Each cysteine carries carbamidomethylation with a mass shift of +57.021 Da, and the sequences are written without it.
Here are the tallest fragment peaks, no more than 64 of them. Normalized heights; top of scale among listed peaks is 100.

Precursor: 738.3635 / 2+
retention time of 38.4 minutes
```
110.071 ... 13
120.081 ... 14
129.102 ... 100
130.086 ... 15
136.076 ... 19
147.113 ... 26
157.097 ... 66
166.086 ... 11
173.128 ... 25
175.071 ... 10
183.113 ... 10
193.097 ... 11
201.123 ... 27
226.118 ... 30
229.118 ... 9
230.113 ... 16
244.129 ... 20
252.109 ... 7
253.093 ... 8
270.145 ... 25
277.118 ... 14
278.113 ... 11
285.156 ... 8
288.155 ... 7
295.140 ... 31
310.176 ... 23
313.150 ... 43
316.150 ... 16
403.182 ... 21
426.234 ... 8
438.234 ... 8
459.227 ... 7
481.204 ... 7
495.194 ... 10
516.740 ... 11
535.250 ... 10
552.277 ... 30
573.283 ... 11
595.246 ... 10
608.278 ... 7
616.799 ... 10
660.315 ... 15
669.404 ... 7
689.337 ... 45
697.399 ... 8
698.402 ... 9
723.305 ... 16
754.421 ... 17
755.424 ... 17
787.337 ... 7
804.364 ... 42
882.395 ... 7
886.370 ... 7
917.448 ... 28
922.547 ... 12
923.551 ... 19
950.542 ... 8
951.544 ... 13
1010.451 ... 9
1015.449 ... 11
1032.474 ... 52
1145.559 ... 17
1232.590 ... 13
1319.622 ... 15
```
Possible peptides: {"(+43.01)-LSSLDIDHNQYK": "very strong, 99%"}
Mods: carbamylation on the N-terminus
Error: +4.9 ppm
Measured neutral mass: 1474.712 Da
Order not shown by the fragments: none
Labelled peaks:
```
110.071 ... 13 <immonium H>
120.081 ... 14 <?>
129.102 ... 100 <a(1)>
130.086 ... 15 <y(1)-NH3>
136.076 ... 19 <immonium Y>
147.113 ... 26 <y(1)>
157.097 ... 66 <b(1)>
166.086 ... 11 <?>
173.128 ... 25 <int(SL-CO)>
175.071 ... 10 <int(SS)>
183.113 ... 10 <int(SL-H2O)>
193.097 ... 11 <?>
201.123 ... 27 <int(SL)>
226.118 ... 30 <b(2)-H2O>
229.118 ... 9 <int(LD)>
230.113 ... 16 <?>
244.129 ... 20 <b(2)>
252.109 ... 7 <int(HN)>
253.093 ... 8 <int(DH)>
270.145 ... 25 <int(SSL-H2O)>
277.118 ... 14 <?>
278.113 ... 11 <?>
285.156 ... 8 <?>
288.155 ... 7 <int(SSL)>
295.140 ... 31 <?>
310.176 ... 23 <y(2)>
313.150 ... 43 <b(3)-H2O>
316.150 ... 16 <int(SLD)>
403.182 ... 21 <int(SSLD)>
426.234 ... 8 <b(4)-H2O>
438.234 ... 8 <y(3)>
459.227 ... 7 <y(7)++>
481.204 ... 7 <int(DIDH)>
495.194 ... 10 <int(DHNQ)>
516.740 ... 11 <y(8)++>
535.250 ... 10 <y(4)-NH3>
552.277 ... 30 <y(4)>
573.283 ... 11 <y(9)++>
595.246 ... 10 <?>
608.278 ... 7 <?>
616.799 ... 10 <y(10)++>
660.315 ... 15 <y(11)++>
669.404 ... 7 <?>
689.337 ... 45 <y(5)>
697.399 ... 8 <?>
698.402 ... 9 <?>
723.305 ... 16 <?>
754.421 ... 17 <?>
755.424 ... 17 <?>
787.337 ... 7 <y(6)-NH3>
804.364 ... 42 <y(6)>
882.395 ... 7 <?>
886.370 ... 7 <?>
917.448 ... 28 <y(7)>
922.547 ... 12 <?>
923.551 ... 19 <?>
950.542 ... 8 <?>
951.544 ... 13 <?>
1010.451 ... 9 <?>
1015.449 ... 11 <y(8)-NH3>
1032.474 ... 52 <y(8)>
1145.559 ... 17 <y(9)>
1232.590 ... 13 <y(10)>
1319.622 ... 15 <y(11)>
```

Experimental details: The analysed material came from Homo sapiens. Experimental condition: clinical group: histologically normal; time: adult; material: heart; extract: basic reversed-phase peptide fractionation; method: basic reversed-phase fractionation, LTQ Orbitrap Velos; fraction: 01. For these spectra the fragmentation method was HCD.